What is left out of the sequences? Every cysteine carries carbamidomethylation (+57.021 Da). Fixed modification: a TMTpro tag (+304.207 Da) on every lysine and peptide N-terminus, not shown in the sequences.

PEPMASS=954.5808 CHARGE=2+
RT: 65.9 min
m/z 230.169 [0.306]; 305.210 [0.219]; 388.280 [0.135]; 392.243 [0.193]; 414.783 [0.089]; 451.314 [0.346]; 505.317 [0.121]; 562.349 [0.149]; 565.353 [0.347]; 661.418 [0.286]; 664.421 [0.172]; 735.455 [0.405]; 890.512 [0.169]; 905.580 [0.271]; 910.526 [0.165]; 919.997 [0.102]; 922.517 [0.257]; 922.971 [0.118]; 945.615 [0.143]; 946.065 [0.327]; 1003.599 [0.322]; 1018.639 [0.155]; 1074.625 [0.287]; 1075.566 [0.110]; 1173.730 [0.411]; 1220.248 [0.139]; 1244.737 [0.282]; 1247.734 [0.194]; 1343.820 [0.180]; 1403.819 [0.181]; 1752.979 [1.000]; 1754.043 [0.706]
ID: SLGVTQLAVAVNK (firm)
Calculated mass: 1907.1701 Da
Precursor error: -12.1 ppm
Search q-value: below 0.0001
Fragment annotation:
305.210: whole tag
392.243: b1
451.314: y1
505.317: b2
562.349: b3
565.353: y2
661.418: b4
664.421: y3
735.455: y4
890.512: b6
905.580: y6
946.065: p-NH3^2
1003.599: b7
1018.639: y7
1074.625: b8
1173.730: b9
1244.737: b10
1247.734: y9
1343.820: b11
1403.819: y11

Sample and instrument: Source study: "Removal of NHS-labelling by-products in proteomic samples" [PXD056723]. The study's record names Homo sapiens and Bos taurus. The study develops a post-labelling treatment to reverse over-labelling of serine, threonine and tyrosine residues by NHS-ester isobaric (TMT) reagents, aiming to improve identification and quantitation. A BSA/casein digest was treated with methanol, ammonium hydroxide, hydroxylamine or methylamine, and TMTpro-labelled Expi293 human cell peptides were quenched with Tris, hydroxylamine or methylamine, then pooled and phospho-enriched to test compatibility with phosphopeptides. Enzymatic digestion was performed using trypsin. How were the spectra acquired? On Orbitrap Ascend, using HCD.